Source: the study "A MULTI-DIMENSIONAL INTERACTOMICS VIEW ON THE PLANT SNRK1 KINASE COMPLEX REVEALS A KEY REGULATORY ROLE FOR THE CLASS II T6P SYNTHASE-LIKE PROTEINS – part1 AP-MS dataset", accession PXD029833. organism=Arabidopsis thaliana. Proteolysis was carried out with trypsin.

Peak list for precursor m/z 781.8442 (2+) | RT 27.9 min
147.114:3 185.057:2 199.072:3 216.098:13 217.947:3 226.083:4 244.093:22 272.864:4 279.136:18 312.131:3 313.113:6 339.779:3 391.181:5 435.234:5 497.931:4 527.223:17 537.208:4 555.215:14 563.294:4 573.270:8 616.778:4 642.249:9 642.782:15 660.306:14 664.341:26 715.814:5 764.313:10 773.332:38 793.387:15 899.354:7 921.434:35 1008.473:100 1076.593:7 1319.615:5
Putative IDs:
- NESSHSQETQRPY (99%)
PTMs: none
Precursor mass error: -1.2 ppm
Intensity explained: 90%
Bond coverage: 10 of 12
Observed mass: 1561.674 Da
Residues whose order the peaks leave open: N1-E2, P12-Y13
Fragment assignments:
147.114 3 unassigned
185.057 2 unassigned
199.072 3 unassigned
216.098 13 a2
217.947 3 unassigned
226.083 4 b2-H2O
244.093 22 b2
272.864 4 unassigned
279.136 18 y2
312.131 3 internal SSH
313.113 6 b3-H2O
339.779 3 unassigned
391.181 5 unassigned
435.234 5 y3
497.931 4 unassigned
527.223 17 a5
537.208 4 b5-H2O
555.215 14 b5
563.294 4 y4
573.270 8 y9^2
616.778 4 y10^2
642.249 9 b6
642.782 15 b11^2
660.306 14 y11^2
664.341 26 y5
715.814 5 y12-H2O^2
764.313 10 unassigned
773.332 38 parent-NH3^2
793.387 15 y6
899.354 7 b8
921.434 35 y7
1008.473 100 y8
1076.593 7 unassigned
1319.615 5 y11